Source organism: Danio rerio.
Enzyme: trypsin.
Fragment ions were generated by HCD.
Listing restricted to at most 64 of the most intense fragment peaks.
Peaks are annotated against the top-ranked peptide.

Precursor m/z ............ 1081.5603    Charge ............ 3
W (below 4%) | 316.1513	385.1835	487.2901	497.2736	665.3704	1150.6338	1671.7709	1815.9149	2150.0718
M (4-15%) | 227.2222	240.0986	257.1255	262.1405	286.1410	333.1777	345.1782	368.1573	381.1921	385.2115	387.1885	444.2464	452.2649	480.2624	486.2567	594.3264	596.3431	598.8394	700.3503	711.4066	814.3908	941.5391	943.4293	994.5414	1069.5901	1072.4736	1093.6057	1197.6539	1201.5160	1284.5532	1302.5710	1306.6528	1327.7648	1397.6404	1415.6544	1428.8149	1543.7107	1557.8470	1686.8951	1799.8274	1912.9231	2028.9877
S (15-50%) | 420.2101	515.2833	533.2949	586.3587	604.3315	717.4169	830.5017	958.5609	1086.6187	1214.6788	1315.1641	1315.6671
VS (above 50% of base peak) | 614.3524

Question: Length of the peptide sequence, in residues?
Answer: Its length is 29 residues.

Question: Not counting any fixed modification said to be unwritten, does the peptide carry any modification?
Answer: None.

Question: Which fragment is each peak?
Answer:
* 262.1405 = y2
* 333.1777 = y3
* 420.2101 = y4
* 533.2949 = y5
* 604.3315 = y6
* 717.4169 = y7
* 830.5017 = y8
* 958.5609 = y9
* 1086.6187 = y10
* 1214.6788 = y11
* 1327.7648 = y12
* 1428.8149 = y13
* 1557.8470 = y14
* 1686.8951 = y15
* 2150.0718 = y19
* 1315.1641 = y23++
* 345.1782 = b3
* 444.2464 = b4
* 515.2833 = b5
* 614.3524 = b6
* 711.4066 = b7
* 994.5414 = b9
* 1093.6057 = b10
* 1150.6338 = b11
* 2028.9877 = b18
* 316.1513 = y3-NH3
* 941.5391 = y9-NH3
* 1069.5901 = y10-NH3
* 1197.6539 = y11-NH3
* 598.8394 = y11-H2O++
* 1306.6528 = y23-NH3++
* 497.2736 = b5-H2O
* 596.3431 = b6-H2O
* 487.2901 = a5
* 586.3587 = a6
* 257.1255 = int. QQ
* 286.1410 = int. DVA
* 381.1921 = int. PPW
* 385.1835 = int. QQQ
* 385.2115 = int. DVAV
* 387.1885 = int. TDVA
* 480.2624 = int. VPPW
* 700.3503 = int. PPWVGY
* 1315.6671 = y23++ isotope

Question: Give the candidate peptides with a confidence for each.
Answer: KTDVAVPPWVGYNEEETIQQQILALSADK, probability 99%

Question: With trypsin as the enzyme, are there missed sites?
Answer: The sequence shows 1: after K1.

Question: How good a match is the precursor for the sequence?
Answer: The calculated m/z equals 1081.5575; accordingly, the error equals +2.6 ppm.

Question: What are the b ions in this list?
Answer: b3, b4, b5, b6, b7, b9, b10, b11 and b18.